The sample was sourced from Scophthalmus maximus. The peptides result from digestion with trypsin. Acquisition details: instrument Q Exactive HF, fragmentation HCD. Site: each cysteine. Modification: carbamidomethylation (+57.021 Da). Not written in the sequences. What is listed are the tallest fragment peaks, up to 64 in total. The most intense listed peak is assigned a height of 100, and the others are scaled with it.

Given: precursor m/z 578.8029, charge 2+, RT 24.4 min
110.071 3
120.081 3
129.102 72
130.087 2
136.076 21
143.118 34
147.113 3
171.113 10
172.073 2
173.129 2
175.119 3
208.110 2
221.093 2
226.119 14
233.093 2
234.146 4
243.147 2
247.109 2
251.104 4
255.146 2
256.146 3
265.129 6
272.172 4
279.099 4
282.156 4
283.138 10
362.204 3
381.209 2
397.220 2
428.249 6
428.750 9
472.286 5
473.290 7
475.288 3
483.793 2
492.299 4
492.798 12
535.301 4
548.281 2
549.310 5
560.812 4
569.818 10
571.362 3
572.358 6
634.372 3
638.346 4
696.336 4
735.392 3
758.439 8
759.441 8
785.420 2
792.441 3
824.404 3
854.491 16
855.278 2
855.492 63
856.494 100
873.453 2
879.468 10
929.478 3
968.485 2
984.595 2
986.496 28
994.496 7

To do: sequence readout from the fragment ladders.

The precursor is at m/z 578.8029, its charge is 2+, and its neutral mass is 1155.591 Da.

y ions, from the C-terminus, starting at water plus a proton (19.018):
y1 147.113: +128.095 = K
y2 234.146: +87.033 = S
y3 362.204: +128.058 = Q
y4 475.288: +113.084 = L/I
y5 638.346: +163.058 = Y
y6 785.420: +147.074 = F
y8 929.478: +144.058 = a gap (could be G + S, in either order)
y9 986.496: +57.018 = G
Difference between MH+ and the last y ion: 170.10 = a gap (could be A + V, or G + L/I, in either order)

The steps fix [170.10 Da]G[144.058 Da]FYLQSK, where a mass stands for residues that they leave open. Mass does not tell L from I, so L stands for either.

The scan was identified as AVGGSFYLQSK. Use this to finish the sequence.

170.10 = AV (calculated 170.106)
144.058 = GS (calculated 144.053)
The whole peptide comes to 1155.592 Da, against 1155.591 measured.

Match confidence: 0.99
Ions assigned:
- y1 +K, 147.113
- y2 +S, 234.146
- y3 +Q, 362.204
- y4 +L, 475.288
- y5 +Y, 638.346
- y6 +F, 785.420
- y8 +GS, 929.478
- y9 +G, 986.496
- b2 +AV, 171.113
- y1-H2O, 129.102
- y1-NH3, 130.087
- y9-H2O, 968.485
- a2, 143.118
- imm. F, 120.081
- imm. Y, 136.076